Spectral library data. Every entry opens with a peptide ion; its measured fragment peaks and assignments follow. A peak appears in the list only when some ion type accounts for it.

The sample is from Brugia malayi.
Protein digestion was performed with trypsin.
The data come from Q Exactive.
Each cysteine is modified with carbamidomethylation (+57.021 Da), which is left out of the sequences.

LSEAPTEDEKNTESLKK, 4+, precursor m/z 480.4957
peak 102.055 41 "immonium E"
peak 129.102 100 "y1-H2O"
peak 130.086 26 "y1-NH3"
peak 147.113 35 "y1"
peak 173.128 25 "a2"
peak 183.113 13 "b2-H2O"
peak 201.123 41 "b2"
peak 288.119 10 "int(SEA)"
peak 443.177 15 "int(PTED)"
peak 475.322 16 "y4"
peak 506.925 42 "y13+++"
peak 538.801 13 "y9++"
peak 711.356 16 "y12++"
peak 750.877 11 "y13-H2O++"
peak 759.883 45 "y13++"
peak 795.405 29 "y14++"
peak 819.448 11 "y7"
Match confidence: 99%

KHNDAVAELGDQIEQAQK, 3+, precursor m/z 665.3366
peak 101.071 73 "immonium Q"
peak 102.055 55 "immonium E"
peak 110.071 76 "immonium H"
peak 129.102 75 "y1-H2O"
peak 130.086 33 "y1-NH3"
peak 147.112 64 "y1"
peak 200.102 23 "int(QA)"
peak 201.086 30 "int(AE)"
peak 244.092 31 "int(DQ)"
peak 258.144 30 "y2-NH3"
peak 266.160 23 "b2"
peak 275.171 24 "y2"
peak 301.113 64 "int(NDA)"
peak 346.208 52 "y3"
peak 433.211 51 "b8++"
peak 474.266 42 "y4"
peak 489.752 69 "b9++"
peak 518.264 22 "b10++"
peak 566.266 32 "b5"
peak 575.776 24 "b11++"
peak 585.300 21 "y5-H2O"
peak 603.308 98 "y5"
peak 639.806 33 "b12++"
peak 696.346 24 "b13++"
peak 716.391 66 "y6"
peak 736.372 43 "b7"
peak 865.415 100 "b8"
peak 924.442 30 "b17++"
peak 959.479 38 "y8"
peak 978.498 29 "b9"
peak 1016.499 94 "y9"
peak 1129.575 21 "y10"
peak 1150.541 22 "b11"
Match confidence: 99%

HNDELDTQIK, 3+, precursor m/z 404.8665
peak 101.071 27 "immonium Q"
peak 102.055 37 "immonium E"
peak 110.071 97 "immonium H"
peak 129.102 46 "y1-H2O"
peak 130.086 16 "y1-NH3"
peak 147.113 32 "y1"
peak 189.087 16 "int(DT-CO)"
peak 199.071 10 "int(DT-H2O)"
peak 217.081 10 "int(DT)"
peak 230.077 9 "int(ND)"
peak 230.113 13 "int(TQ)"
peak 252.109 30 "b2"
peak 260.197 21 "y2"
peak 327.129 12 "int(DTQ-H2O)"
peak 345.140 8 "int(DTQ)"
peak 349.125 35 "b3-H2O"
peak 367.135 42 "b3"
peak 468.183 13 "a4"
peak 489.302 23 "y4"
peak 496.178 100 "b4"
peak 586.319 16 "y5-H2O"
peak 604.329 52 "y5"
Match confidence: 99%

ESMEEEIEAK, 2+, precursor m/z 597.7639
peak 102.055 76 "a1"
peak 104.053 100 "immonium M"
peak 129.103 53 "y1-H2O"
peak 130.087 34 "y1-NH3"
peak 147.113 44 "y1"
peak 189.087 28 "a2"
peak 199.072 40 "b2-H2O"
peak 215.139 22 "int(EI-CO)"
peak 218.150 70 "y2"
peak 231.098 14 "int(EE-CO)"
peak 233.096 11 "int(ME-CO)"
peak 241.082 22 "int(EE-H2O)"
peak 243.134 11 "int(EI)"
peak 259.093 43 "int(EE)"
peak 261.091 23 "int(ME)"
peak 329.182 48 "y3-H2O"
peak 330.113 38 "b3-H2O"
peak 347.193 41 "y3"
peak 370.125 22 "int(EEE-H2O)"
peak 388.135 17 "int(EEE)"
peak 459.155 13 "b4-H2O"
peak 460.276 16 "y4"
peak 588.197 15 "b5-H2O"
peak 589.320 30 "y5"
peak 718.362 47 "y6"
peak 847.403 32 "y7"
peak 978.446 18 "y8"
Match confidence: 99%

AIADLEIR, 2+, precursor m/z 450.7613
peak 112.087 2 "immonium R-NH3"
peak 157.133 100 "a2"
peak 158.092 6 "y1-NH3"
peak 159.076 2 "int(AD-CO)"
peak 175.118 17 "y1"
peak 185.128 31 "b2"
peak 187.070 3 "int(AD)"
peak 201.123 4 "int(DL-CO)"
peak 215.138 4 "int(LE-CO)"
peak 229.117 3 "int(DL)"
peak 243.133 5 "int(LE)"
peak 256.165 2 "b3"
peak 271.175 6 "y2-NH3"
peak 288.202 22 "y2"
peak 300.154 6 "int(IAD)"
peak 358.159 2 "int(DLE)"
peak 371.191 2 "b4"
peak 415.242 2 "y7++"
peak 417.243 5 "y3"
peak 429.196 4 "int(ADLE)"
peak 530.327 26 "y4"
peak 645.354 18 "y5"
peak 716.390 90 "y6"
peak 829.472 2 "y7"
Match confidence: 99%